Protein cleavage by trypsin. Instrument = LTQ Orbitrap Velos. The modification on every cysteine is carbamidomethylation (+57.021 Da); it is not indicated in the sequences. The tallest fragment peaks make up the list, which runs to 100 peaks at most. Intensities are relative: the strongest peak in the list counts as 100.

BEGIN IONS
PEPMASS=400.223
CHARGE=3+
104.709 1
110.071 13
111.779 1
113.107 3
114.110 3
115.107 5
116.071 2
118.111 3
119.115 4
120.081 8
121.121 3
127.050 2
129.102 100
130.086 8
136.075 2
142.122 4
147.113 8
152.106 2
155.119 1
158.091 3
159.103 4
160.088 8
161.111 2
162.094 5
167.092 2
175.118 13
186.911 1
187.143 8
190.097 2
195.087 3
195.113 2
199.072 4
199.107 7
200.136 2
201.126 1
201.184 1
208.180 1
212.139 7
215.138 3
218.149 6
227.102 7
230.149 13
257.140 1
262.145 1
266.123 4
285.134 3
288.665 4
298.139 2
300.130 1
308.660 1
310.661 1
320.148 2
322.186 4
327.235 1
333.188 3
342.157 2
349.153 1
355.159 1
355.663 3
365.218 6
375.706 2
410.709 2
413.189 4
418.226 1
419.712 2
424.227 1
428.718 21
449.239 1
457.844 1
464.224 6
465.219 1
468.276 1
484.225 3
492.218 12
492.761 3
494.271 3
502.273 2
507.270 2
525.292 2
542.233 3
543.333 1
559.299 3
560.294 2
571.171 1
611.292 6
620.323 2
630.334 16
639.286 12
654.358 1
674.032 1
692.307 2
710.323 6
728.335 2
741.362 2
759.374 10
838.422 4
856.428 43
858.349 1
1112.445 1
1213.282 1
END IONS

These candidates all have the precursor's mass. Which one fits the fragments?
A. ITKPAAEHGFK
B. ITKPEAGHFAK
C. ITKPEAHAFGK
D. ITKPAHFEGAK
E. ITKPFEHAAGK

B, sequence ITKPEAGHFAK. b and y ions that find a matching peak: 6 for A, 11 for B, 8 for C, 7 for D and 6 for E.

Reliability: confident, 99%
Identified fragments: 110.071 = Imm-H, 120.081 = Imm-F, 129.102 = y1-H2O, 130.086 = y1-NH3, 147.113 = y1, 187.143 = a2, 201.126 = y2-NH3, 215.138 = b2, 218.149 = y2, 266.123 = internal AGH, 298.139 = internal PEA, 342.157 = internal GHF, 355.159 = internal PEAG, 365.218 = y3, 413.189 = internal AGHF, 419.712 = y8-H2O^2, 428.718 = y8^2, 492.218 = internal PEAGH, 492.761 = y9^2, 502.273 = y4, 559.299 = y5, 630.334 = y6, 639.286 = internal PEAGHF, 741.362 = y7-H2O, 759.374 = y7, 838.422 = y8-H2O, 856.428 = y8